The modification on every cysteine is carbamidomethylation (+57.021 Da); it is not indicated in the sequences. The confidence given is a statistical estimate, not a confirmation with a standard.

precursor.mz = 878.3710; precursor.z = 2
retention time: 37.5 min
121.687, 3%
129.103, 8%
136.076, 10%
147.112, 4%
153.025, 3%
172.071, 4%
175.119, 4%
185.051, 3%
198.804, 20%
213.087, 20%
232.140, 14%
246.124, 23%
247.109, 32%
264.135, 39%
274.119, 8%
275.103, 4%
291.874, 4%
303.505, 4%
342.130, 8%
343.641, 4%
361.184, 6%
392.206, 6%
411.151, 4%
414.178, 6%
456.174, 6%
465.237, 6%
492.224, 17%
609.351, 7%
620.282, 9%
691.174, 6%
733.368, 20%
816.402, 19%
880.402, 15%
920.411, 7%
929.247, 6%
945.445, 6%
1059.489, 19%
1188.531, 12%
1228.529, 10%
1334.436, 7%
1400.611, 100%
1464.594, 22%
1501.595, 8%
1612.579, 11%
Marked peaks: y1 +R at 175.119 | y2 +G at 232.140 | y3 +E at 361.184 | y4 +M at 492.224 | y5 +Q at 620.282 | y6 +I at 733.368 | y7 +M(+15.99) at 880.402 | y7-CH4SO at 816.402 | y8-CH4SO at 945.445 | y9-CH4SO at 1059.489 | y10-CH4SO at 1188.531 | y12-CH4SO at 1400.611 | b2-H2O at 274.119 | b2-NH3 at 275.103 | a2 at 264.135 | int(PDE) at 342.130 | int(PDEN) at 456.174 | Y immonium at 136.076
Proposed peptide: QYPDENEM(+15.99)IQMEGR
Confidence: 99%
Other possibilities: n/a
Modified residues: oxidation on M8; Molecular formula: C71H110N20O28S2; Calculated monoisotopic mass: 1754.7240 Da; Error: +2.0 ppm; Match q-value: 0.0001; Source protein: Erythrocyte membrane protein, putative (A0A5K4F7L8); Organism: Schistosoma mansoni; Observed mass: 1754.727 Da

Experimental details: Sample species: Schistosoma mansoni. Conditions of this sample: material: esophageal fragment; time: adult, 45 days after mouse infection. Proteins were proteolysed with trypsin.